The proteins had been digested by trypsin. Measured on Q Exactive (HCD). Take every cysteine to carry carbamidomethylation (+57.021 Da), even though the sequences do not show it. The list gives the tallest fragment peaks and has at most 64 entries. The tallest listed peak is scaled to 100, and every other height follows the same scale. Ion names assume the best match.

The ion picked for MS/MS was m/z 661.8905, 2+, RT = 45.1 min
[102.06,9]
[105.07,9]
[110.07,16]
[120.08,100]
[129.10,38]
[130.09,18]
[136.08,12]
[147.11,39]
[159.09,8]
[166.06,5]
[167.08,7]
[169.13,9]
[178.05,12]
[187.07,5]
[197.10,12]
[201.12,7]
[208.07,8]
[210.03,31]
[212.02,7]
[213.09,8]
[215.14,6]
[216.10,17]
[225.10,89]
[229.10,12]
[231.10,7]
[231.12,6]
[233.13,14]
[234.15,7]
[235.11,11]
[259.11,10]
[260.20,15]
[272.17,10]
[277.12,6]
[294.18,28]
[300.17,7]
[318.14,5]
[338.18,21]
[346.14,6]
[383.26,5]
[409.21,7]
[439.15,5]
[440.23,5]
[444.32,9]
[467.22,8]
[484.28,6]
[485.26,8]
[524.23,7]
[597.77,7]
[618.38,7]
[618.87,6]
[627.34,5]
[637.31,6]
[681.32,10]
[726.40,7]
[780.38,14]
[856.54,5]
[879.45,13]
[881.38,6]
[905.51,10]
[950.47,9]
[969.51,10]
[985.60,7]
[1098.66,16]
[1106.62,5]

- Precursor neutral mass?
  Using (m/z − 1.00728) × 2, the mass is 1321.766 Da.

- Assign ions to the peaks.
  y_1 147.11
y_2 260.20
y_4 444.32
y_8 856.54
y_9 985.60
y_10 1098.66
y_11 2+ 618.38
b_2 225.10
b_3 338.18
b_4 467.22
b_6 681.32
b_7 780.38
b_8 879.45
b_8 2+ 440.23
y_1-H2O 129.10
y_1-NH3 130.09
a_2 197.10
int. VVAL 383.26
immonium E 102.06
immonium H 110.07

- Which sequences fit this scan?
  1. SHLEDVVVALLK (confidence 0.99)

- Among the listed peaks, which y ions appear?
  y1, y2, y4, y8, y9, y10 and y11.